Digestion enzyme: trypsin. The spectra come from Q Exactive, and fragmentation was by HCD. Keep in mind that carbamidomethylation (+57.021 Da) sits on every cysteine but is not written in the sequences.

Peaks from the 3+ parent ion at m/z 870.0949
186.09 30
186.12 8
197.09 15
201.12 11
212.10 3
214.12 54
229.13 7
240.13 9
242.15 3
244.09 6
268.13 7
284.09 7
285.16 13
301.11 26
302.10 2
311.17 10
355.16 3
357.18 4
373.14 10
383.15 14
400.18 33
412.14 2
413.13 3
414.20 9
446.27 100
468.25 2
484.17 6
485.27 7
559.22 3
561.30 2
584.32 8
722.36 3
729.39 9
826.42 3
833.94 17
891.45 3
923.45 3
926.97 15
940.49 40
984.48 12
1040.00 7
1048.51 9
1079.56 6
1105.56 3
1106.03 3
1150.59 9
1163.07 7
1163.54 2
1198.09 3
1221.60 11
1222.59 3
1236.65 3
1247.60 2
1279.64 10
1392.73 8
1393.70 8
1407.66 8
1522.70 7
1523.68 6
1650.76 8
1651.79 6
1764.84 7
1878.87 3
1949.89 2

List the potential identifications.
VNADIQDADAWLEARPNPADSLAR (confident)

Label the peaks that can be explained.
186.09 int NA, 186.12 a2, 197.09 b2-NH3, 201.12 int SL, 212.10 int PN, 214.12 b2, 229.13 y2-NH3, 242.15 int IQ, 244.09 int QD, 268.13 b3-NH3, 285.16 b3, 301.11 int NAD, 302.10 int DAD, 357.18 int DIQ, 373.14 int DADA, 383.15 b4-NH3, 400.18 b4, 414.20 int NADI, 446.27 y4, 561.30 y5, 584.32 y11^2, 729.39 y7, 833.94 y15^2, 891.45 y16^2, 923.45 y9-NH3, 926.97 y17^2, 940.49 y9, 984.48 y18^2, 1040.00 y19-NH3^2, 1048.51 y19^2, 1079.56 y10-NH3, 1150.59 y11-NH3, 1198.09 y22^2, 1279.64 y12-NH3, 1392.73 y13-NH3, 1651.79 b15-NH3

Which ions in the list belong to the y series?
y4, y5, y7, y9, y11, y15, y16, y17, y18, y19 and y22.